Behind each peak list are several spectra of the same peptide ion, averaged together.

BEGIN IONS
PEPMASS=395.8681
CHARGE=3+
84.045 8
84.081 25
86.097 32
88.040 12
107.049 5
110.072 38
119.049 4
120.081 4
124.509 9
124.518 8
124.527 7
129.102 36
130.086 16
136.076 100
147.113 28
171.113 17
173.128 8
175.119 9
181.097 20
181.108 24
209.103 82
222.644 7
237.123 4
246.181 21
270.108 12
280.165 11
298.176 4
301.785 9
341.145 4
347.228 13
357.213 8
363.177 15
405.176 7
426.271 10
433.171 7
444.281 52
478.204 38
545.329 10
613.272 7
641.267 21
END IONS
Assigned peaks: 147.11 -> y1, 246.18 -> y2, 347.23 -> y3, 444.28 -> y4, 222.64 -> y4^2, 545.33 -> y5, 209.10 -> b2, 363.18 -> b4, 478.20 -> b5, 641.27 -> b6, 129.10 -> y1-18, 130.09 -> y1-17, 426.27 -> y4-18, 181.11 -> a2, 613.27 -> a6, 270.11 -> internal PGD, 280.17 -> internal PTV-18, 298.18 -> internal PTV, 341.15 -> internal APGD, 433.17 -> internal PGDY, 84.08 -> Imm-K-17, 88.04 -> Imm-D, 110.07 -> Imm-H, 136.08 -> Imm-Y
Possible sequences:
1) HAPGDYTPTVK (0.99)
Modifications: none
Theoretical neutral mass: 1184.5826 Da
Matched intensity: 79%
Bond coverage: 8 of 10
Source protein: UPF0250 protein YbeD (ybeD, P0A8J4)
Protein positions: 38-48
Order not fixed by the main ion series: H1-A2, P3-G4

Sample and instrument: The sample is from Escherichia coli. Fragmentation method: HCD.